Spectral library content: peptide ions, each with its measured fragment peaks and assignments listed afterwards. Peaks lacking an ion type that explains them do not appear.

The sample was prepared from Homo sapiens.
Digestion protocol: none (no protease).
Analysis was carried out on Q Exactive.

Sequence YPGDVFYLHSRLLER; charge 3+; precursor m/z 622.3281
120.081 = 2 [immonium F]
136.076 = 10 [immonium Y]
155.082 = 1 [internal-PG]
175.119 = 2 [y(1)]
233.128 = 2 [a(2)]
261.123 = 1 [b(2)]
270.108 = 2 [internal-PGD]
369.175 = 1 [internal-PGDV]
455.764 = 1 [y(7)^2]
1186.669 = 7 [y(9)]
1333.739 = 24 [y(10)]
1432.804 = 23 [y(11)]
1547.831 = 15 [y(12)]
1604.846 = 77 [y(13)]
1701.906 = 100 [y(14)]
Chance of being right: 99%